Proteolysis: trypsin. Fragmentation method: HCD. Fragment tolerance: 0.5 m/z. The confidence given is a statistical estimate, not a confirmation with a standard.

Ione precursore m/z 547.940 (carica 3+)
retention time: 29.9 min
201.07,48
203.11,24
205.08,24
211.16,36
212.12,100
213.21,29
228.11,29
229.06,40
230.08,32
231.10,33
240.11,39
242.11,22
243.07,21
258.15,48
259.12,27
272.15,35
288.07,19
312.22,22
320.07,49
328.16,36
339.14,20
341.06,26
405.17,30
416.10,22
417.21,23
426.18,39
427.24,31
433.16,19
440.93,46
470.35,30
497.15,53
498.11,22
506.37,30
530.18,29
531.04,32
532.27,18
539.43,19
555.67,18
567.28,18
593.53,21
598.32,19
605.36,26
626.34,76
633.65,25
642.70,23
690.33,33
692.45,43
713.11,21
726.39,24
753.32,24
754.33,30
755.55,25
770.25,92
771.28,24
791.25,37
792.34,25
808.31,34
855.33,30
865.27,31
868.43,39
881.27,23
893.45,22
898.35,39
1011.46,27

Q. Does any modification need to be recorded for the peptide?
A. Yes: oxidation on M2.

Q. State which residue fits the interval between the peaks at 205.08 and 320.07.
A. A difference of 114.99 is observed; it matches aspartate (D), residue mass 115.03.

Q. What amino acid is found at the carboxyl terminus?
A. R = arginine.

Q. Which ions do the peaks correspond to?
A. 312.22 = y2, 426.18 = y4, 497.15 = y5, 626.34 = y6, 770.25 = y8, 898.35 = y9, 1011.46 = y10, 506.37 = y10++, 555.67 = y11++, 605.36 = y12++, 205.08 = b2, 320.07 = b3, 433.16 = b4, 753.32 = y8-NH3, 726.39 = b7-H2O, 405.17 = a4, 498.11 = y5 isotope, 771.28 = y8 isotope

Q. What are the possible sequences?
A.
* GM[Oxidation]DIVVLQGSEAGGHR (very strong)

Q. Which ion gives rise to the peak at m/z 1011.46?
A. It is y10 at m/z 1011.46: the last 10 residues (LQGSEAGGHR), charge 1+.

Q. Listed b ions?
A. b2, b3 and b4.